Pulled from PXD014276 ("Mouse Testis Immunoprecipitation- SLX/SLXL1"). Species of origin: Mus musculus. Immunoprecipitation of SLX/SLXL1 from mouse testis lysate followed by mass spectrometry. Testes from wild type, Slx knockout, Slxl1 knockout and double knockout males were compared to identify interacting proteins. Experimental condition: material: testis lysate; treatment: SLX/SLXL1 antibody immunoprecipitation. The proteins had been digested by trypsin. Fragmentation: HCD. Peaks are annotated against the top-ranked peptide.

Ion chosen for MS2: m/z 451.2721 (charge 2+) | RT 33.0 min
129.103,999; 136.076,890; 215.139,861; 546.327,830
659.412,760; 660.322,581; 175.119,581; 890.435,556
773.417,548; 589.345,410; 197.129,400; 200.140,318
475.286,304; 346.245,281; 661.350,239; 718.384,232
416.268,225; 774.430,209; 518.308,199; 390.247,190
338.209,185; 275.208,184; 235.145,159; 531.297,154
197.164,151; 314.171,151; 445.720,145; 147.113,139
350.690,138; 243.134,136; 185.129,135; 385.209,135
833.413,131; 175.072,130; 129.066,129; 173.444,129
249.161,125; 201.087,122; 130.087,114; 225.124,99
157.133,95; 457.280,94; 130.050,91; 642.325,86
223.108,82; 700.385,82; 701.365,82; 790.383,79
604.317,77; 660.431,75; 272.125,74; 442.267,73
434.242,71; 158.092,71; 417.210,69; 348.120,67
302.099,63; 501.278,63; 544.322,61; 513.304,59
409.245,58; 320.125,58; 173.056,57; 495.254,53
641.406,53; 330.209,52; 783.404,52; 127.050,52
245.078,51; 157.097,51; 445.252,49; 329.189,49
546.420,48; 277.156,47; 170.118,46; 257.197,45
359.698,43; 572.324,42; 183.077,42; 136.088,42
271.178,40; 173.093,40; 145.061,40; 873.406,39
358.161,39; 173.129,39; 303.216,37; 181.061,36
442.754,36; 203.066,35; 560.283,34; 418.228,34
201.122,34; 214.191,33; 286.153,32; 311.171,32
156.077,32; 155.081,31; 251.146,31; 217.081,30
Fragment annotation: 147.113 is y1, 275.208 is y2, 346.245 is y3, 475.286 is y4, 546.327 is y5, 659.412 is y6, 330.209 is y6²⁺, 243.134 is b2, 129.103 is y1-H2O, 130.087 is y1-NH3, 257.197 is y2-H2O, 457.280 is y4-H2O, 641.406 is y6-H2O, 225.124 is b2-H2O, 338.209 is b3-H2O, 409.245 is b4-H2O, 215.139 is a2, 442.267 is precursor-H2O²⁺, 442.754 is precursor-NH3²⁺, 272.125 is int(AEA), 314.171 is int(LAE), 385.209 is int(LAEA)
Assignment: EILAEAKK, very strong, 99%
Monoisotopic mass: 900.5280 Da; Precursor mass error: +1.8 ppm; Explained intensity: 36%; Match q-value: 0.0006; Protein match: Immunoglobulin G-binding protein A (spa, P38507); Organism: Staphylococcus aureus; Observed mass: 900.530 Da; Residues whose order the peaks leave open: E1-I2